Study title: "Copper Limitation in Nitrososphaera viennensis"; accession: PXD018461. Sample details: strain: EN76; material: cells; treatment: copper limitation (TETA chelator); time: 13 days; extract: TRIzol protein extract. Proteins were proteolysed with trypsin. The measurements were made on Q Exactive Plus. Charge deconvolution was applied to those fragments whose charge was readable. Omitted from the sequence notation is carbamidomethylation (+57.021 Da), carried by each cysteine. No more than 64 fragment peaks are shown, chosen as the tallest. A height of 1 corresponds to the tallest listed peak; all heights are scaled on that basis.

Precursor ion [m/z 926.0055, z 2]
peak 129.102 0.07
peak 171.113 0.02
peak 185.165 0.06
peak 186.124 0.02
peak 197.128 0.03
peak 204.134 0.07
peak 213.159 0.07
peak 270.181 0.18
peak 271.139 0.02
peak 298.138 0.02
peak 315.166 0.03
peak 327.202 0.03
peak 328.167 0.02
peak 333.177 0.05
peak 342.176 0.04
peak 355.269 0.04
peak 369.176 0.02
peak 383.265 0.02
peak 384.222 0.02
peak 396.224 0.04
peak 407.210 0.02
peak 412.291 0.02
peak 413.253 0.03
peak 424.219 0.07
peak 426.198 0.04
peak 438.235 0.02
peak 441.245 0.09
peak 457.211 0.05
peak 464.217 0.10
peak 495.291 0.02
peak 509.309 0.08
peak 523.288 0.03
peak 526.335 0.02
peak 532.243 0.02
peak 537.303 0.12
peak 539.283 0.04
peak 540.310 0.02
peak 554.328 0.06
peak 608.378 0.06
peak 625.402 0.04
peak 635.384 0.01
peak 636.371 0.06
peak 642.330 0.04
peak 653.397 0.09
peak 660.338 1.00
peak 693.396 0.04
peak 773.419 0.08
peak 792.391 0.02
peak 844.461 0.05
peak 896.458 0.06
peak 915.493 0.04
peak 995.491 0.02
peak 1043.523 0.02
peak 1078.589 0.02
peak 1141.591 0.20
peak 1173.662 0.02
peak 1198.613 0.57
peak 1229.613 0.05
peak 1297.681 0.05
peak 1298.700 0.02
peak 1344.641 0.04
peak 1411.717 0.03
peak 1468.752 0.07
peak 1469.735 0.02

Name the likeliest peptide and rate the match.
VLGLGNVGPEAAIPVMEGK, 99%

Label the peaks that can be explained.
y1-H2O 129.102 | internal-LG 171.113 | a2 185.165 | y2-H2O 186.124 | internal-PV 197.128 | y2 204.134 | b2 213.159 | b3 270.181 | internal-GNV 271.139 | internal-PEA 298.138 | y3-H2O 315.166 | internal-PVM 328.167 | y3 333.177 | internal-GLGN 342.176 | a4 355.269 | internal-PEAA 369.176 | b4 383.265 | internal-LGNV 384.222 | internal-PVME 457.211 | y4 464.217 | a6 526.335 | b6-NH3 537.303 | b6 554.328 | a7 625.402 | b7-H2O 635.384 | b7-NH3 636.371 | y6-H2O 642.330 | b7 653.397 | y6 660.338 | b8-NH3 693.396 | y7 773.419 | y8 844.461 | y9 915.493 | b12 1078.589 | y11 1141.591 | b13-H2O 1173.662 | y12 1198.613 | y13 1297.681 | y14 1411.717 | y15 1468.752

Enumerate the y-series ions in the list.
y2, y3, y4, y6, y7, y8, y9, y11, y12, y13, y14 and y15.